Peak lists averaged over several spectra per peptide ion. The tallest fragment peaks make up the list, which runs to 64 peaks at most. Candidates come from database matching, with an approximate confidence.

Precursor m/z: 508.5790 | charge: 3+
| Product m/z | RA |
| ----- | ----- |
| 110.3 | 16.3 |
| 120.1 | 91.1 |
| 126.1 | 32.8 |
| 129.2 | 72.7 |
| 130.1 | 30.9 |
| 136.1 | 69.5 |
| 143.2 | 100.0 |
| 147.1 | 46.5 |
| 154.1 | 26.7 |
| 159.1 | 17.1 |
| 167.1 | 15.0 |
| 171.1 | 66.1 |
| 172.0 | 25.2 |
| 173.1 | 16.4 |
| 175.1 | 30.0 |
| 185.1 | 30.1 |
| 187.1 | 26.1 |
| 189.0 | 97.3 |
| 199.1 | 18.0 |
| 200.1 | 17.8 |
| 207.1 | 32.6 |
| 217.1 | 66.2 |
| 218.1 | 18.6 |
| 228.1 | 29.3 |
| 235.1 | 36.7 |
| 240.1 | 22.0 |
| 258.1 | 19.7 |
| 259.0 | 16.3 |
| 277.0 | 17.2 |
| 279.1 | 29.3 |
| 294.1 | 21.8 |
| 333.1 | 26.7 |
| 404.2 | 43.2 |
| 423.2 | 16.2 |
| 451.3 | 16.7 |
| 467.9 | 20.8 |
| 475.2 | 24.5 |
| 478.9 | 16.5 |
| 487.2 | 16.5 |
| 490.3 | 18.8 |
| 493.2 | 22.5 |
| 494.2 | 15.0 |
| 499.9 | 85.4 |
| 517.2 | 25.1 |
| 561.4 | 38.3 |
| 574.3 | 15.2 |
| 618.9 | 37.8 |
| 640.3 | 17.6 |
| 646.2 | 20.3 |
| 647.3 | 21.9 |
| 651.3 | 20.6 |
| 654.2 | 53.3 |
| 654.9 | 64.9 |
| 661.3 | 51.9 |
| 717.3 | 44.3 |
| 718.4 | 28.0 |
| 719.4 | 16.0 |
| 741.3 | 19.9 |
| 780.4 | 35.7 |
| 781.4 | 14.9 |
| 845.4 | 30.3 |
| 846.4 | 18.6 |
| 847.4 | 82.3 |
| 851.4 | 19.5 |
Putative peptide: SEADFEKAELAGEK
Assignment confidence: 99%
Next best: none
Modified residues: none | Monoisotopic mass: 1522.7151 Da | Bonds covered: 10 of 13 | Stretches of unproven order: S1-E2, F5-E6, G12-E13
Marked peaks: {"120.1": "imm. F", "147.1": "y1", "167.1": "y3^2", "189.0": "a2", "217.1": "b2", "258.1": "y2-H2O", "333.1": "y3", "404.2": "y4", "423.2": "y8^2", "517.2": "y5", "561.4": "y10^2", "618.9": "y11^2", "646.2": "y6", "651.3": "a6", "654.2": "y12^2", "717.3": "y7", "845.4": "y8", "846.4": "y8 isotope"}

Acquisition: This sample is of Zea mays origin. Tandem mass spectra were obtained by HCD. Low-resolution MS/MS; allow 0.5 m/z on fragment masses.